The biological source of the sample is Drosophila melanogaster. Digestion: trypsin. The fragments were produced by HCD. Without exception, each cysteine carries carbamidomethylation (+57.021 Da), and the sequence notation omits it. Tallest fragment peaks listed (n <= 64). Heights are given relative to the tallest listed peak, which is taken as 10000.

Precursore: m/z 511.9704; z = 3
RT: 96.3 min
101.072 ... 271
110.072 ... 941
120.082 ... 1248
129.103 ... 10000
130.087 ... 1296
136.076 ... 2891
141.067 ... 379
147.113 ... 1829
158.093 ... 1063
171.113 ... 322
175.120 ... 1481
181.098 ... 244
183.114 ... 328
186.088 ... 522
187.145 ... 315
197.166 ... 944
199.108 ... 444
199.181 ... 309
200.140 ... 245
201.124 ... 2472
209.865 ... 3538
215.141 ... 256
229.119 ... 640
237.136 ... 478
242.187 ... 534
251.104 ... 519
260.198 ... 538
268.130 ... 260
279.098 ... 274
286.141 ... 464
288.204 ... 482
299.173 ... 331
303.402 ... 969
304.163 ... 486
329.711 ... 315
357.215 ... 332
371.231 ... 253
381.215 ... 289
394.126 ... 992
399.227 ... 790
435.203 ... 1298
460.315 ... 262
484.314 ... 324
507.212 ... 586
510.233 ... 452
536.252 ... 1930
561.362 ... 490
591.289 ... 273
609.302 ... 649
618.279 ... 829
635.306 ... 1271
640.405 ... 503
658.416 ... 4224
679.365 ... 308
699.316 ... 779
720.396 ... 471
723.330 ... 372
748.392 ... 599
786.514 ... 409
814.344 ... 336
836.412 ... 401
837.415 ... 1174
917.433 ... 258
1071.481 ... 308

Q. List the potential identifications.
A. KIDYDIKPTSLLK (very high)

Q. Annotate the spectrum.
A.
mz,ion
129.103,y1-H2O
658.416,y6
136.076,imm Y
147.113,y1
130.087,y1-NH3
635.306,b5
394.126,DYD internal
618.279,b5-NH3
399.227,PTSL internal
748.392,b6
507.212,IDYD internal
260.198,y2
242.187,b2
640.405,y6-H2O
561.362,y5
720.396,a6
286.141,PTS internal
786.514,y7
357.215,b3
329.711,y6++
187.145,y3++
460.315,y4
268.130,PTS-H2O internal
Likely also present: DIVHSGLDYTMER [z=3] - y1 175.120, b2 229.119, y2 304.163, y3 435.203, y4 536.252, b6 609.302, y5 699.316, y6 814.344, b8 837.415, y9 1071.481